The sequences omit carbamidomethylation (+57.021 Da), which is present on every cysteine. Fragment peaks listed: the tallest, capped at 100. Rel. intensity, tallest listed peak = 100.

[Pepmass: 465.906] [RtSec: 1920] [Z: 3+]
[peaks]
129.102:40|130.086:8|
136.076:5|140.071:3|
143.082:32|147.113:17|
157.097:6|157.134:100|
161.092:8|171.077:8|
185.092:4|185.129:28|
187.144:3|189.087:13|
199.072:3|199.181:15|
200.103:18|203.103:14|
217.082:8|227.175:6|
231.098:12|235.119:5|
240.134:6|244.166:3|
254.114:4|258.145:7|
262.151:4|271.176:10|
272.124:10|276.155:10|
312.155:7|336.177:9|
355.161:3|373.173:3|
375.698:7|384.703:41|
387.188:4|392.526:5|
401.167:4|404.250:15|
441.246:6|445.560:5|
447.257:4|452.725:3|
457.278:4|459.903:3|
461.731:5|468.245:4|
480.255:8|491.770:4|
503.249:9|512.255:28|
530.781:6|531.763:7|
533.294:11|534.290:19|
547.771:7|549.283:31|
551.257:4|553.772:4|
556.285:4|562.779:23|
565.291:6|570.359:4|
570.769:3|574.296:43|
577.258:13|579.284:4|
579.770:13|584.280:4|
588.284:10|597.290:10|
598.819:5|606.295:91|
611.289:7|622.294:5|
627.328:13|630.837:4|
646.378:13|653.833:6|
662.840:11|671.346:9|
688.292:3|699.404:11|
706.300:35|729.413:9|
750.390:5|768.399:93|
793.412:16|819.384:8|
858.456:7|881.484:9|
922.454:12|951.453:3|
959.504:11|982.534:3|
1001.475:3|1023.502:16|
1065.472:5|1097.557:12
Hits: {"ALSTTEM[Oxidation]LEKEK": "very high, 99%"}
Matched intensity: 47% | Neutral mass: 1394.696 Da | Order not shown by the fragments: none
Ions assigned: 129.10 [y1-H2O], 130.09 [y1-NH3], 147.11 [y1], 157.13 [a2], 185.13 [b2], 244.17 [a3], 258.15 [y2-H2O], 276.16 [y2], 387.19 [internal EKE], 404.25 [y3], 452.73 [y7-H2O^2], 459.90 [prec-H2O^3], 461.73 [y7^2], 480.26 [y8-CH4SO^2], 503.25 [y8-H2O^2], 512.26 [y8^2], 530.78 [y9-CH4SO^2], 533.29 [y4], 553.77 [y9-H2O^2], 562.78 [y9^2], 574.30 [y10-CH4SO^2], 597.29 [y10-H2O^2], 606.30 [y10^2], 630.84 [y11-CH4SO^2], 646.38 [y5], 653.83 [y11-H2O^2], 662.84 [y11^2], 729.41 [y6-CH4SO], 793.41 [y6], 858.46 [y7-CH4SO], 922.45 [y7], 959.50 [y8-CH4SO], 1023.50 [y8]

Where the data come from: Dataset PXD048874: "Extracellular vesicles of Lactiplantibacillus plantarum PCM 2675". The sample: organism: Lactiplantibacillus plantarum; strain: PCM 2675; material: extracellular vesicles; medium: MRS agar. enzyme=trypsin. The measurements were made on Q Exactive HF.